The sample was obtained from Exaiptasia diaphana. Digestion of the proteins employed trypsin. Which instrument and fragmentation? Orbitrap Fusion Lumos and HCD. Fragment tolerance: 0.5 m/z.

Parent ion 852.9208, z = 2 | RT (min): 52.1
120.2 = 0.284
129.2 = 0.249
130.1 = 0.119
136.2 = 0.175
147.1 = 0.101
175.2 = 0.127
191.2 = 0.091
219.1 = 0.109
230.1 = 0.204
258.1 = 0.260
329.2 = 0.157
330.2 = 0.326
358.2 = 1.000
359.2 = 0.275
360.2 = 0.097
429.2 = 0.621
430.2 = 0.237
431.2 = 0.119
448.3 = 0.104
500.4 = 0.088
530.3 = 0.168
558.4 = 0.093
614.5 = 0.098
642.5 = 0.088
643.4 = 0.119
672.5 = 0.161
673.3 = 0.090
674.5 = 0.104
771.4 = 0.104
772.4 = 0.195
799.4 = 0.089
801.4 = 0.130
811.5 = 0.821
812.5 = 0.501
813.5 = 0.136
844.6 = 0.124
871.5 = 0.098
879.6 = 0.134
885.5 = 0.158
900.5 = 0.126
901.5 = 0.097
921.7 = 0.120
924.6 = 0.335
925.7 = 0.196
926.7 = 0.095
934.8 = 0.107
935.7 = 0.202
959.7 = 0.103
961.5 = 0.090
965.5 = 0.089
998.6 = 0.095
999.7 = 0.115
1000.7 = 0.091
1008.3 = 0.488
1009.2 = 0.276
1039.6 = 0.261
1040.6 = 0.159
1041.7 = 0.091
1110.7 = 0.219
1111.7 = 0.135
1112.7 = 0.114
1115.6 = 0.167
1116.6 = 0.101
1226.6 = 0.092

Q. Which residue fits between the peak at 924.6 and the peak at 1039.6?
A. gap=115.0; residue=aspartate (D); residue mass=115.0

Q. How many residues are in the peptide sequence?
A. 15 amino acid residues.

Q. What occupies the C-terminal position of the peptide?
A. Arginine, R.

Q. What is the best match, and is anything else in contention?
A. FANDM[Oxidation]ADLPALNIQR, very strong

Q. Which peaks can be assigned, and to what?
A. 175.2 y1, 530.3 y4, 643.4 y5, 811.5 y7, 924.6 y8, 1039.6 y9, 1110.7 y10, 219.1 b2, 448.3 b4, 191.2 a2, 812.5 y7+i, 925.7 y8+i, 1040.6 y9+i, 1111.7 y10+i